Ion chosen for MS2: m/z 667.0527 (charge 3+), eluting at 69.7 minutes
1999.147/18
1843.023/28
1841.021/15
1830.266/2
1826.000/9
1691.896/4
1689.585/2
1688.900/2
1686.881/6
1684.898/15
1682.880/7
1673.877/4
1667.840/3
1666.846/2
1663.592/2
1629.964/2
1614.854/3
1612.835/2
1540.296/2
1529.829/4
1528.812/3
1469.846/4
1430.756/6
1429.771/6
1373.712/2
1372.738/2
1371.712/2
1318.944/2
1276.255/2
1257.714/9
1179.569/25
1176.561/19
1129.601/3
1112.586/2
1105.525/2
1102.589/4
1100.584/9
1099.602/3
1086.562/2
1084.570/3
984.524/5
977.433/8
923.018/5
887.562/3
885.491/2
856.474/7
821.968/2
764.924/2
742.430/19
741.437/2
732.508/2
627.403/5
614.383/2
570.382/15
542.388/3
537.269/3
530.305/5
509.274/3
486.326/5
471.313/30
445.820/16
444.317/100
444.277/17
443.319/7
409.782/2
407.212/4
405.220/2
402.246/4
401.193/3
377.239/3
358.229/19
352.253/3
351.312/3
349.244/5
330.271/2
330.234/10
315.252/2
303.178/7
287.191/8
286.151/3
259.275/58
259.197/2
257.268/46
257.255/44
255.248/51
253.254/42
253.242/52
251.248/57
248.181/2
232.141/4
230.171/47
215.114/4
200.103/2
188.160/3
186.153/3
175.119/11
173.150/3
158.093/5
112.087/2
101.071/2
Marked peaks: 175.119 = y1 +R | 232.141 = y2 +G | 303.178 = y3 +A | 402.246 = y4 +V | 530.305 = y5 +Q | 887.562 = y6 +K[TMT6plex] | 1257.714 = y9 +NQQ | 1372.738 = y10 +D | 1429.771 = y11 +G | 764.924 = y12(2+) +V | 287.191 = b1 +[TMT6plex]-G | 358.229 = b2 +A | 471.313 = b3 +L | 570.382 = b4 +V | 627.403 = b5 +G | 742.430 = b6 +D | 856.474 = b7 +N | 984.524 = b8 +Q | 1112.586 = b9 +Q | 1469.846 = b10 +K[TMT6plex] | 158.093 = y1-NH3 | 215.114 = y2-NH3 | 286.151 = y3-NH3 | 259.197 = a1 | 330.234 = a2 | 443.319 = a3 | 542.388 = a4 | 1999.147 = precursor | 614.383 = internal QQK[TMT6plex] | 101.071 = imm Q | 112.087 = imm R-NH3 | 230.171 = intact tag
Peptide: [TMT6plex]-GALVGDNQQK[TMT6plex]QVAGR, confident
PTMs: a TMT 6/10/11-plex tag on the N-terminus and a TMT 6/10/11-plex tag on K10
Chemical formula: C79[13C]8H149N25[15N]2O26
Calculated mass: 1998.1376 Da
Error: -0.7 ppm
Matched intensity: 27%
Cleavages seen: 14 of 14
Precursor neutral mass: 1998.136 Da

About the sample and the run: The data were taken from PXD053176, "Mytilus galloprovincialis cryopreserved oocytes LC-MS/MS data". This one is from Mytilus galloprovincialis. Recorded for this sample: material: oocytes; multiplexed conditions: seawater control, DMSO 1.5 M, ethylene glycol 1.5 M, each cryoprotectant with flash freezing or monitored slow freezing; fraction: 6. For digestion, trypsin was used. The experiment used LTQ Orbitrap Elite as its mass spectrometer.